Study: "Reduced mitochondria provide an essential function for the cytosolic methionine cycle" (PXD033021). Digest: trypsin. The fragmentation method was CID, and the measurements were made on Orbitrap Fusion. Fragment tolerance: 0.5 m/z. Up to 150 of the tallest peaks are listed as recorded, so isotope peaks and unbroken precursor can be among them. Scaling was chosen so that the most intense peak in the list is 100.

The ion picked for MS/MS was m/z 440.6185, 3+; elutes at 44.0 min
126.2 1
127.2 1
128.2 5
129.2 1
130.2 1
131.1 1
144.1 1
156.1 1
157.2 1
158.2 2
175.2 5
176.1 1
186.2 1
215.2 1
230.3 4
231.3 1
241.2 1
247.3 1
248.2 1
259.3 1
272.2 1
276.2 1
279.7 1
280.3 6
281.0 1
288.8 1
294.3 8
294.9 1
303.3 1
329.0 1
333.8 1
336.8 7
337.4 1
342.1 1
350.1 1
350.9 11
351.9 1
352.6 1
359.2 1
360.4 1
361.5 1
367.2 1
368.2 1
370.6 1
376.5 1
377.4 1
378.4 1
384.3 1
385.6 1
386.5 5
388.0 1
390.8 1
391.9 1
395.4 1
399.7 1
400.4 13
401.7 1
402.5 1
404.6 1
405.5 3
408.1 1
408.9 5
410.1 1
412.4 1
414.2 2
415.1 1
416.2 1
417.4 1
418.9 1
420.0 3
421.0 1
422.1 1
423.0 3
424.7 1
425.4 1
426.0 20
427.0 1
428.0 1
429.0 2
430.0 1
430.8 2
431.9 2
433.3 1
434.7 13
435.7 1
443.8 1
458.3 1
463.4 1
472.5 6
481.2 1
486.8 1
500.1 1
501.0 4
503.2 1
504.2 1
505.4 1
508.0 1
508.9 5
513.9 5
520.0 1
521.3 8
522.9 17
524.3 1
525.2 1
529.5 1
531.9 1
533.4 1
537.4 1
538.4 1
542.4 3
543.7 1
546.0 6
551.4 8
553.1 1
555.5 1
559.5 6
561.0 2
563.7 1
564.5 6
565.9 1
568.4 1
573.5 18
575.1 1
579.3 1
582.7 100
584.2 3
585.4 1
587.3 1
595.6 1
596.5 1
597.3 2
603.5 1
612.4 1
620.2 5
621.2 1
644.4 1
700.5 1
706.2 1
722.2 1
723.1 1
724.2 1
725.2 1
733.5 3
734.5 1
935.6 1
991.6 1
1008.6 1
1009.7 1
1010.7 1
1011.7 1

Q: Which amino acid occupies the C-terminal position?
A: Arginine, symbol R.

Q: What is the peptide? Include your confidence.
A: (tmt)-K(tmt)IVSGTTR 0.99

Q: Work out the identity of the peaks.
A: 175.2 (y1 +R), 521.3 (y5), 620.2 (y6 +V), 733.5 (y7 +I), 294.3 (b1^2+ +(tmt)-K(tmt)), 350.9 (b2^2+ +I), 400.4 (b3^2+ +V), 472.5 (b5^2+ +SG), 522.9 (b6^2+ +T), 573.5 (b7^2+ +T), 158.2 (y1-NH3), 513.9 (b6-H2O^2+), 564.5 (b7-H2O^2+), 559.5 (a1), 621.2 (y6 13C), 734.5 (y7 13C)

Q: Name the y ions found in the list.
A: y1, y5, y6 and y7.

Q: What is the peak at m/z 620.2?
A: At m/z 620.2 the ion is y6, which denotes the last 6 residues (VSGTTR), charge 1+.